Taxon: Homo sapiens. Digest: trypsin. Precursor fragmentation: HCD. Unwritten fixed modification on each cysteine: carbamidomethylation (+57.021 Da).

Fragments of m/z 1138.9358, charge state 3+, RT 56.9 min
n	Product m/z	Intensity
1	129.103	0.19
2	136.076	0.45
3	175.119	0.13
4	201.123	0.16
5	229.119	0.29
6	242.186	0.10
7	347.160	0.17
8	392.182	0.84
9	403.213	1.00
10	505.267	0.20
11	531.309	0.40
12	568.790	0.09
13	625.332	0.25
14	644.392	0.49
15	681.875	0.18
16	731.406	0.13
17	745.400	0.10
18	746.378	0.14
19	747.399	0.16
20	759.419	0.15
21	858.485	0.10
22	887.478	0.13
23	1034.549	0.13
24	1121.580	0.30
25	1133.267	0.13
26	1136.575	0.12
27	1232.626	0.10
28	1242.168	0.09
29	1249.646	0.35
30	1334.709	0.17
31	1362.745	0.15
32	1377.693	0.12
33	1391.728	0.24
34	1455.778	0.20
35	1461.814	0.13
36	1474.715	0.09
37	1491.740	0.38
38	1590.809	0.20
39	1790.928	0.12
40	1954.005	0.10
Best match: DLYIKNGQGFILVYSLVNQQSFQDIKPMR
Conf.: 0.99
Competing matches: none found
Mods: none; Chemical formula: C156H244N40O44S; Calculated mass: 3413.7806 Da; Precursor error: +1.5 ppm; Intensity explained: 90%; Cleavages seen: 22 of 28; Observed mass: 3413.786 Da; Residues the ladder does not order: D1-L2, G7-Q8, G9-F10, S15-L16, P27-M28
Matched peaks: imm Y = 136.076, y(1) = 175.119, a(2) = 201.123, b(2) = 229.119, int. IK = 242.186, b(3) = 392.182, y(3) = 403.213, b(4) = 505.267, y(4) = 531.309, b(10) 2+ = 568.790, b(11) 2+ = 625.332, y(5) = 644.392, b(12) 2+ = 681.875, b(13) 2+ = 731.406, y(12) 2+ = 746.378, b(6) = 747.399, y(6) = 759.419, y(7) = 887.478, y(8) = 1034.549, y(9) = 1121.580, prec-NH3 3+ = 1133.267, b(10) = 1136.575, b(11)-NH3 = 1232.626, y(21) 2+ = 1242.168, y(23) 2+ = 1334.709, b(12) = 1362.745, y(11) = 1377.693, y(24) 2+ = 1391.728, y(25) 2+ = 1455.778, b(13) = 1461.814, y(12)-NH3 = 1474.715, y(12) = 1491.740, y(13) = 1590.809, y(15) = 1790.928, y(16) = 1954.005